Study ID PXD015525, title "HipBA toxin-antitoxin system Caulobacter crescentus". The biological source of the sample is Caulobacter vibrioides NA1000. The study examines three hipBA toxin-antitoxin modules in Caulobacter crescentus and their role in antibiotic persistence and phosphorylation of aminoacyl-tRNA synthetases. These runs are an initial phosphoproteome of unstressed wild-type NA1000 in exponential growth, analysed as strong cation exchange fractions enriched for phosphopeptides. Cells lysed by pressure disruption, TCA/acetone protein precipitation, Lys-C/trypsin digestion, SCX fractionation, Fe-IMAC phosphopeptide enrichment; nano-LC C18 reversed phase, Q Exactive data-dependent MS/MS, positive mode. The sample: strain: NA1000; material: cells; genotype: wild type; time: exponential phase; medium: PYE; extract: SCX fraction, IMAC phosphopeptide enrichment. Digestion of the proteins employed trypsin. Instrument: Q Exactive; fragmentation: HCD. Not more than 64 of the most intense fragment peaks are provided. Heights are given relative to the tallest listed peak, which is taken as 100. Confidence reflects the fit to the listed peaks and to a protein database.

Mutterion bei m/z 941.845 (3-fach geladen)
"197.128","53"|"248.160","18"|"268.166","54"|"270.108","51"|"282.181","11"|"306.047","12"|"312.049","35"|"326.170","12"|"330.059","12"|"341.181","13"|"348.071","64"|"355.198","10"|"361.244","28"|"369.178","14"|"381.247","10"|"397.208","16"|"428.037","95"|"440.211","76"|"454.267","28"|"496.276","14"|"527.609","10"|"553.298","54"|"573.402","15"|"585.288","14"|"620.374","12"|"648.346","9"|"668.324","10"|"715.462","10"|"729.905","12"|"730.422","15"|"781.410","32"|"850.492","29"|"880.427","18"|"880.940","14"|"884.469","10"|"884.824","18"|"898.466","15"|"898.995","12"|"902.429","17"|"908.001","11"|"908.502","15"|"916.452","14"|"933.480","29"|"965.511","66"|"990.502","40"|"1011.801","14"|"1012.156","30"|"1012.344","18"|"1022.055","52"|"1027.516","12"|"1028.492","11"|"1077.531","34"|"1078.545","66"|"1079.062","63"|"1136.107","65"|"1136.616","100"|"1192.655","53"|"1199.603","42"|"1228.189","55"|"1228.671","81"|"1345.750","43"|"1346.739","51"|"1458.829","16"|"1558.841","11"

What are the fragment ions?
| m/z | ion |
|---|---|
| 248.160 | y2 +TK |
| 361.244 | y3 +I |
| 573.402 | y5 +LV |
| 908.502 | y8 +GYD |
| 1345.750 | y12 |
| 1458.829 | y13 +L |
| 729.905 | y13^2 |
| 850.492 | y16^2 +AAV |
| 908.001 | y17^2 +D |
| 965.511 | y18^2 +D |
| 1022.055 | y19^2 +L |
| 1136.107 | y21^2 +DL |
| 1192.655 | y22^2 +L |
| 1228.189 | y23^2 +A |
| 270.108 | b3 +GDP |
| 369.178 | b4 +V |
| 440.211 | b5 +A |
| 553.298 | b6 +L |
| 668.324 | b7 +D |
| 781.410 | b8 +L |
| 898.995 | y17-H2O^2 |
| 341.181 | a4 |
| 268.166 | internal-PVA |
| 381.247 | internal-PVAL |
| 496.276 | internal-PVALD |
| 1136.616 | y21^2 isotope |

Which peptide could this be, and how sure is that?
GDPVALDLLDDAAVLPSRPGYDLVITK [0.99]

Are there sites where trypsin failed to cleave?
Missed sites: 0.

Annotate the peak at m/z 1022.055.
mz=1022.055; ion=y19^2; description=the last 19 residues (LDDAAVLPSRPGYDLVITK), charge 2+